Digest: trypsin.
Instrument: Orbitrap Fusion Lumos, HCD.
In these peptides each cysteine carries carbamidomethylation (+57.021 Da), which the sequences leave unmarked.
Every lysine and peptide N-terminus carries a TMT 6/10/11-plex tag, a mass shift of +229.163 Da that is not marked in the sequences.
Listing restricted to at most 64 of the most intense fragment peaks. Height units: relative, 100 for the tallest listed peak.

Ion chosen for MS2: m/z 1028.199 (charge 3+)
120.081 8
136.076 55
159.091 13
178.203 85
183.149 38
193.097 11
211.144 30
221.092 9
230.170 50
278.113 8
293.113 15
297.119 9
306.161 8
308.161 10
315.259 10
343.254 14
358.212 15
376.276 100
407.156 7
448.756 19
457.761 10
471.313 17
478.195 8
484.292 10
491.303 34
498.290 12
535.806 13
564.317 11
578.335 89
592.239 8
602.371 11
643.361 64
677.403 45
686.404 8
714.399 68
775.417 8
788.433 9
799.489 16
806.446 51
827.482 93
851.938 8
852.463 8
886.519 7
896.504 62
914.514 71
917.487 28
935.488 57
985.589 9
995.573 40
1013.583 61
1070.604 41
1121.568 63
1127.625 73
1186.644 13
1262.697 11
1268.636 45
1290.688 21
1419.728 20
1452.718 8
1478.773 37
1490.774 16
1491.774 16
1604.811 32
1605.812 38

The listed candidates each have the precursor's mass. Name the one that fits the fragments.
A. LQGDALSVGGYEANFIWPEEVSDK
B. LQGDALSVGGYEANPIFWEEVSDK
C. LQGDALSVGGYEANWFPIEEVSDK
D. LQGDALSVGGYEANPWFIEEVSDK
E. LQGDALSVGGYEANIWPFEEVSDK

Result: B, LQGDALSVGGYEANPIFWEEVSDK. Matching the b and y ions to the spectrum gives 20 for A, 22 for B, 20 for C, 20 for D and 20 for E.

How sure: near certain
Identified fragments:
imm F: 120.081
imm Y: 136.076
imm W: 159.091
internal PI-CO: 183.149
internal GY-CO: 193.097
internal PI: 211.144
internal GY: 221.092
cleaved tag: 230.170
internal GGY: 278.113
internal YE: 293.113
a(1): 315.259
b(1): 343.254
internal PIF: 358.212
y(1): 376.276
internal GGYE: 407.156
b(2): 471.313
internal YEAN: 478.195
y(2): 491.303
y(3): 578.335
internal FWEE: 592.239
b(4): 643.361
y(4): 677.403
a(5): 686.404
b(5): 714.399
y(5)-H2O: 788.433
a(6): 799.489
y(5): 806.446
b(6): 827.482
a(7): 886.519
b(7)-H2O: 896.504
b(7): 914.514
y(6): 935.488
a(8): 985.589
b(8)-H2O: 995.573
b(8): 1013.583
b(9): 1070.604
y(7): 1121.568
b(10): 1127.625
a(11): 1262.697
y(8): 1268.636
b(11): 1290.688
b(12): 1419.728
y(10): 1478.773
b(13): 1490.774
b(13) 13C: 1491.774
b(14): 1604.811
b(14) 13C: 1605.812